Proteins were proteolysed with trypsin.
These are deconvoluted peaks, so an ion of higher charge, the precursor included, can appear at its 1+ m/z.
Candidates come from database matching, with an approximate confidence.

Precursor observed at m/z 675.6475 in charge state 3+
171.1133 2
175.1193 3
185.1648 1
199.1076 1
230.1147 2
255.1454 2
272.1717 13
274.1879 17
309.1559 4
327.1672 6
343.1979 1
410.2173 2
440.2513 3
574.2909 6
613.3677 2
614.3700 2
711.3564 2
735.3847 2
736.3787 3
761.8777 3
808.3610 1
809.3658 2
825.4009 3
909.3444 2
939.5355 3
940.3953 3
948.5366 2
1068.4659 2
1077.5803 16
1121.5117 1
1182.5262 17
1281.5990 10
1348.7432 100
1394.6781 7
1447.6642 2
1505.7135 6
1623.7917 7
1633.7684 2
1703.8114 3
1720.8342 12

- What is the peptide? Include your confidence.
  {"[Acetyl]-MMPTQLVNQDNHANDVR": "high"}

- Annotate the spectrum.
  175.1193 = y(1) +R, 274.1879 = y(2) +V, 574.2909 = y(5) +AND, 711.3564 = y(6) +H, 825.4009 = y(7) +N, 1068.4659 = y(9) +QD, 1182.5262 = y(10) +N, 1281.5990 = y(11) +V, 1394.6781 = y(12) +L, 761.8777 = y(13)++ +Q, 1623.7917 = y(14) +T, 1720.8342 = y(15) +P, 808.3610 = y(7)-NH3, 1505.7135 = y(13)-NH3, 1703.8114 = y(15)-NH3, 309.1559 = internal-PTQ-H2O, 327.1672 = internal-PTQ, 343.1979 = internal-TQL, 440.2513 = internal-PTQL